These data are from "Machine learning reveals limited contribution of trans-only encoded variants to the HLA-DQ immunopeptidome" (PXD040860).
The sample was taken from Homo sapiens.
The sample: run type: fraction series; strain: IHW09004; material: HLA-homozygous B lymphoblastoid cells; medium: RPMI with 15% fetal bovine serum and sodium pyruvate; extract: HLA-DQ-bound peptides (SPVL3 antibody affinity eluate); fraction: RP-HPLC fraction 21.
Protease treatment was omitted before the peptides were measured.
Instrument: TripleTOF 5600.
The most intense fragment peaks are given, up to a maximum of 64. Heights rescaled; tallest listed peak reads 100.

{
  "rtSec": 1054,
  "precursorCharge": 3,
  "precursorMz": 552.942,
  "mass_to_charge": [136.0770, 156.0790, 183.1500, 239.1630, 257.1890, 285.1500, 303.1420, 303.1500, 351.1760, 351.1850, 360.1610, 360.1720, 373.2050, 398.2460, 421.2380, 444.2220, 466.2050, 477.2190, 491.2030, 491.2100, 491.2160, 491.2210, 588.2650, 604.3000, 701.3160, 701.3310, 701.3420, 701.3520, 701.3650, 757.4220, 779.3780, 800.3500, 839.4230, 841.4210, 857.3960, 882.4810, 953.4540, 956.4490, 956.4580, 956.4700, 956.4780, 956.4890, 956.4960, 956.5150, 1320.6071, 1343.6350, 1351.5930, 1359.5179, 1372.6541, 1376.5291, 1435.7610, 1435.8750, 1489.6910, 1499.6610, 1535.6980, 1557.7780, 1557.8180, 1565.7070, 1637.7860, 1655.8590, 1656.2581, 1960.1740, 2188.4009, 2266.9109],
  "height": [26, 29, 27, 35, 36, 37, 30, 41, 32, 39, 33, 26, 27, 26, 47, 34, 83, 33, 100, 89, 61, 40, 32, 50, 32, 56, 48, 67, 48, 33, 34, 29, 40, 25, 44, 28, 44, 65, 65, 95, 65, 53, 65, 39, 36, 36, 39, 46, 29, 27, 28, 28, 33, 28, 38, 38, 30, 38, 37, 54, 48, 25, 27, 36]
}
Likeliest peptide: VGQLKADEDPIMGFH
P(correct): 99%
Mods: none
Chemical formula: C73H113N19O23S
Calculated mass: 1655.7977 Da
Intensity explained: 18%
Protein: Nuclear transport factor 2 (NUTF2, P61970)
Location: 86-100
Organism: Homo sapiens
Precursor neutral mass: 1655.804 Da
Order not shown by the fragments: G2-Q3, K5-D9
Annotation: {"b9": 956.4700, "y4": 491.2100, "y5": 604.3000, "y6": 701.3420, "y14^2": 779.3780, "y6^2": 351.1760, "y2": 303.1420, "y1": 156.0790, "y12": 1372.6541, "b4": 398.2460, "y3": 360.1720}